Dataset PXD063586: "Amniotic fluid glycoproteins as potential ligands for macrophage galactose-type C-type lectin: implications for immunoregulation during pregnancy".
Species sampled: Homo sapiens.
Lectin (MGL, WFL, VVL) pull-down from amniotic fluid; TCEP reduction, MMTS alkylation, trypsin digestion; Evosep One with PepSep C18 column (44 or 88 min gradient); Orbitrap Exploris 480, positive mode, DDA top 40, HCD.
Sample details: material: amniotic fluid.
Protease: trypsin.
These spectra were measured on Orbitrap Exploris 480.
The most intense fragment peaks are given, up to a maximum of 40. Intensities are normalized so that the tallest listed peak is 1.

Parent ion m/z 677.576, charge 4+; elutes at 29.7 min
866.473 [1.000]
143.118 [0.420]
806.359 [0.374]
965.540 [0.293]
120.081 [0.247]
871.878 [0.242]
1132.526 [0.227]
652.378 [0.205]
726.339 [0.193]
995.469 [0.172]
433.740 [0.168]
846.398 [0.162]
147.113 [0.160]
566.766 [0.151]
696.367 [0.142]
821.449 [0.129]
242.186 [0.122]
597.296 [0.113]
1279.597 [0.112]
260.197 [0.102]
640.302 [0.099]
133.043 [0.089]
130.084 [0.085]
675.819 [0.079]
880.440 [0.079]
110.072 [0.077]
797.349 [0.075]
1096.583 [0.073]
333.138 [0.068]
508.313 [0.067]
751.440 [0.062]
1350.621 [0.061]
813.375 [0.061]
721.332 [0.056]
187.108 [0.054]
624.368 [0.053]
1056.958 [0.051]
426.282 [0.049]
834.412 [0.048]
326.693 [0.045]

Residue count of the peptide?
The peptide is 22 residues long.

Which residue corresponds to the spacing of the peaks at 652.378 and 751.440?
With a residue mass of 99.068, valine (V) matches the gap of 99.062.

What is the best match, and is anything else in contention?
(+57.02)-LVRPEVDVMC(+57.02)TAFHDNEETFLK
Confidence: strong
Other possibilities: n/a

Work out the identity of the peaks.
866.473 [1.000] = b7
143.118 [0.420] = a1
806.359 [0.374] = y13^2+
965.540 [0.293] = b8
120.081 [0.247] = F immonium
871.878 [0.242] = y14^2+
1132.526 [0.227] = y9
652.378 [0.205] = b5
726.339 [0.193] = y12^2+
995.469 [0.172] = y8
433.740 [0.168] = b7^2+
846.398 [0.162] = y21^3+
147.113 [0.160] = y1
566.766 [0.151] = y9^2+
696.367 [0.142] = none
821.449 [0.129] = none
242.186 [0.122] = a2
597.296 [0.113] = none
1279.597 [0.112] = y10
260.197 [0.102] = y2
640.302 [0.099] = y10^2+
133.043 [0.089] = C(cam) immonium
130.084 [0.085] = y1-17
675.819 [0.079] = y11^2+
880.440 [0.079] = y7
110.072 [0.077] = H immonium
797.349 [0.075] = y13-18^2+
1096.583 [0.073] = b9
333.138 [0.068] = none
508.313 [0.067] = y4
751.440 [0.062] = b6
1350.621 [0.061] = y11
813.375 [0.061] = y20^3+
721.332 [0.056] = none
187.108 [0.054] = none
624.368 [0.053] = none
1056.958 [0.051] = none
426.282 [0.049] = b3
834.412 [0.048] = none
326.693 [0.045] = b5^2+

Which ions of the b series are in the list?
b3, b5, b6, b7, b8 and b9.

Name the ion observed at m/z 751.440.
The peak at m/z 751.440 is the ion b6, which here means the first 6 residues (LVRPEV), charge 1+.